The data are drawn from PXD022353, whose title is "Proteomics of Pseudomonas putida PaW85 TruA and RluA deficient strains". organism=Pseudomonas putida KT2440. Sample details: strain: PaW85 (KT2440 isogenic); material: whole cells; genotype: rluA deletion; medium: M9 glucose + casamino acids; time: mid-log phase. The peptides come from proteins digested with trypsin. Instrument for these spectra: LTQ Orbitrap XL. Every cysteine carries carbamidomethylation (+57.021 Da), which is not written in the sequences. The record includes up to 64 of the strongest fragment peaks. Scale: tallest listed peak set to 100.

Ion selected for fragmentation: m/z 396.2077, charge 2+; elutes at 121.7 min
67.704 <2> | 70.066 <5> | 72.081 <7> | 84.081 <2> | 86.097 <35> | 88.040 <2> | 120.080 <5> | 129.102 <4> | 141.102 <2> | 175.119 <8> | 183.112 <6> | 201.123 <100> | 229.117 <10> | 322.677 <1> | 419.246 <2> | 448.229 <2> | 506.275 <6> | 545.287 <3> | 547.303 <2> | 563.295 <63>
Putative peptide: DLGSMLR, almost certain
Modified residues: none
Error: +0.2 ppm
Cleavages seen: 4 of 6
Protein's organism: Pseudomonas putida
Observed mass: 790.401 Da
Residues whose order the peaks leave open: D1-L2, M5-L6
Annotation:
  86.097 L/I immonium
  88.040 a1
  175.119 y1
  201.123 a2
  229.117 b2
  419.246 y3
  506.275 y4
  545.287 y5-H2O
  563.295 y5